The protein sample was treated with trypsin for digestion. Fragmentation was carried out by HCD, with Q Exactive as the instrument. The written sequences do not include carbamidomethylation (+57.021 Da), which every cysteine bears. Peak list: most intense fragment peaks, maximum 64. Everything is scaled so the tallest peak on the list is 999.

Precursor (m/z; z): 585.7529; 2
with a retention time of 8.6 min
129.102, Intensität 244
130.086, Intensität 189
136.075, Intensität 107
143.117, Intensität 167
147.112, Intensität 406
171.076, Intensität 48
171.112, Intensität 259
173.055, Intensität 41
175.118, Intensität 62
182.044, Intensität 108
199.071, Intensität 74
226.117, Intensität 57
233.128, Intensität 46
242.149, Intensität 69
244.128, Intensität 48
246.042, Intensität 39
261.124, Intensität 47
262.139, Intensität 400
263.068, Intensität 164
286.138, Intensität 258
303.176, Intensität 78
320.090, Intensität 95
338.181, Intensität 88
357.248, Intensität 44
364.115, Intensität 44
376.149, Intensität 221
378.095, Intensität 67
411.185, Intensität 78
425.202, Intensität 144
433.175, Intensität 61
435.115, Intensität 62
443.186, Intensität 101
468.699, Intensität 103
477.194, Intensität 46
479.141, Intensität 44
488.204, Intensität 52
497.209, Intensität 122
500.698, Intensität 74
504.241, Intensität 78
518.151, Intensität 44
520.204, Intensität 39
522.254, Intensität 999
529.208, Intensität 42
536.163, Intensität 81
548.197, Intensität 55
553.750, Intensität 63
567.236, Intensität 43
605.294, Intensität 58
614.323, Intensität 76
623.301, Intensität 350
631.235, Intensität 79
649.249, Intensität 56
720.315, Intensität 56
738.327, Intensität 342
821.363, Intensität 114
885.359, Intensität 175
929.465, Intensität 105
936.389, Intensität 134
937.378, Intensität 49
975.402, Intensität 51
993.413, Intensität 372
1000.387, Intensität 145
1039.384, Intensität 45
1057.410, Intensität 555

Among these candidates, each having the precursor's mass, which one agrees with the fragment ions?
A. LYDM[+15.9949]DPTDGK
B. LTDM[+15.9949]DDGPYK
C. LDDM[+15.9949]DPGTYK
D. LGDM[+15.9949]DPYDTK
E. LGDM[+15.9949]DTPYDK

The answer is LGDM[+15.9949]DTPYDK, option E. Ion matches (b and y): 3 for A, 4 for B, 3 for C, 13 for D and 17 for E.

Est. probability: 99%
Marked peaks: y1 = 147.112; y2 = 262.139; y3 = 425.202; y4 = 522.254; y5 = 623.301; y6 = 738.327; y7 = 885.359; y7++ = 443.186; y8 = 1000.387; y8++ = 500.698; y9 = 1057.410; y9++ = 529.208; b2 = 171.112; b3 = 286.138; b4 = 433.175; b5 = 548.197; b6 = 649.249; y1-H2O = 129.102; y1-NH3 = 130.086; y2-H2O = 244.128; y4-H2O = 504.241; y5-H2O = 605.294; y6-H2O = 720.315; y7-CH4SO = 821.363; y7-CH4SO++ = 411.185; y8-CH4SO = 936.389; y8-CH4SO++ = 468.699; y9-CH4SO = 993.413; y9-CH4SO++ = 497.209; y9-H2O++ = 520.204; b6-H2O = 631.235; a2 = 143.117; p-CH4SO++ = 553.750; int GD = 173.055; int PY-CO = 233.128; int PY = 261.124; int DM[+15.9949] = 263.068; int GDM[+15.9949] = 320.090; int M[+15.9949]DT = 364.115; int PYD = 376.149; int DM[+15.9949]D = 378.095; int GDM[+15.9949]D = 435.115; int DTPY = 477.194; int DM[+15.9949]DT = 479.141; imm(Y) = 136.075